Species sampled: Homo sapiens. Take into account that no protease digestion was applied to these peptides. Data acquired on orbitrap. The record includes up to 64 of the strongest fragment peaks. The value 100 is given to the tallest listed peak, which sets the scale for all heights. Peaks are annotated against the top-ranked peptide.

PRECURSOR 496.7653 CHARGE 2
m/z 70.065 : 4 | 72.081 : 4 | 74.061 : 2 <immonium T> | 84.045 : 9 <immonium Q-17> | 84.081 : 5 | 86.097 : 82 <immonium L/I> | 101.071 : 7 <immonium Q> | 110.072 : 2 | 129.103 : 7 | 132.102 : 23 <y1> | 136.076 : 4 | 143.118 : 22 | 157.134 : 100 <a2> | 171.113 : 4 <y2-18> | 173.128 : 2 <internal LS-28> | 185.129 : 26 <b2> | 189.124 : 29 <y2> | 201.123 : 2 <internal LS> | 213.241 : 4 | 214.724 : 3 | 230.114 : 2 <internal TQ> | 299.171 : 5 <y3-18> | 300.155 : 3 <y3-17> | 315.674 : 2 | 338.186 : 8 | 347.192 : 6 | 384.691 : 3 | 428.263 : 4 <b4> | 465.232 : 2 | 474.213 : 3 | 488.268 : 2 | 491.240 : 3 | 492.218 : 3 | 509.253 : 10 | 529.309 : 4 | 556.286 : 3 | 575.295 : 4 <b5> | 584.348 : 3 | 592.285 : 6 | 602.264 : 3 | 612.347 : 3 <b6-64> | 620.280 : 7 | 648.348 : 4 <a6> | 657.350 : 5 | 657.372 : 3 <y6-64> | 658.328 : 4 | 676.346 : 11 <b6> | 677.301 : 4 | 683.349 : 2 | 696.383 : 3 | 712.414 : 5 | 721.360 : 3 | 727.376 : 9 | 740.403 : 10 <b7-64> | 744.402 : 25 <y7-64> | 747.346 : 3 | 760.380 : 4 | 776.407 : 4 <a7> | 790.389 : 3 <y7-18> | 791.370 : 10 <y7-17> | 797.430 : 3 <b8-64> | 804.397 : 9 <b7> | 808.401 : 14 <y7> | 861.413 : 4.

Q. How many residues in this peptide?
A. Number of residues: 9.

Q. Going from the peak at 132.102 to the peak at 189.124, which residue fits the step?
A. Here the gap is 57.022, a match for glycine (G) with its residue mass of 57.021.

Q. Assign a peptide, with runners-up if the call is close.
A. {"ALSRM[+15.9949]TQGL": 0.99}

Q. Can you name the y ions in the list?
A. y1, y2 and y7.

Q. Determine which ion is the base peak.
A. For m/z 157.134, the assignment is a2: the first 2 residues (AL), charge 1+, minus CO.

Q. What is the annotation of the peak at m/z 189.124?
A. The peak at m/z 189.124 comes from y2, that is, the last 2 residues (GL), charge 1+.